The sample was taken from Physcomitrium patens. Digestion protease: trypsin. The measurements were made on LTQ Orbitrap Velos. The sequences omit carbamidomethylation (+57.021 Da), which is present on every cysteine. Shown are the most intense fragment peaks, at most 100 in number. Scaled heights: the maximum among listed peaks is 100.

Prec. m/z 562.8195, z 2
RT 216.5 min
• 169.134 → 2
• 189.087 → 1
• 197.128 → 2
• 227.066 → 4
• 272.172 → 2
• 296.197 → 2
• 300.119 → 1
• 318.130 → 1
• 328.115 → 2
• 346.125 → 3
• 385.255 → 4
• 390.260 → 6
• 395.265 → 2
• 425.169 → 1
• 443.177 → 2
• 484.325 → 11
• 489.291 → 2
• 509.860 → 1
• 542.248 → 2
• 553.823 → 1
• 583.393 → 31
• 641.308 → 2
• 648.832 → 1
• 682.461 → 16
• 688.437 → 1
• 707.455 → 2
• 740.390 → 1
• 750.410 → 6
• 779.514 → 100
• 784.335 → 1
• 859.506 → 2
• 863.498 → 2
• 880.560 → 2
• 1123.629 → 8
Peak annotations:
272.172  y2
385.255  y3
484.325  y4
583.393  y5
682.461  y6
779.514  y7
390.260  y7^2+
880.560  y8
346.125  b3
443.177  b4
542.248  b5
641.308  b6
489.291  y9-H2O^2+
227.066  b2-H2O
328.115  b3-H2O
425.169  b4-H2O
318.130  a3
169.134  int(PV-CO)
197.128  int(PV)
296.197  int(PVV)
395.265  int(PVVV)
Best hit: [Acetyl]-SDTPVVVIPR - secure, 99%
Formula: C50H85N13O16; Monoisotopic mass: 1123.6237 Da; Mass error: +0.6 ppm; Explained intensity: 87%; Bond coverage: 7 of 9; Source protein: CASP-like protein 1U1 (PHYPADRAFT_109055, A9TZ63); Location: 2-11; Observed mass: 1123.624 Da; Order not shown by the fragments: S1-D2, P9-R10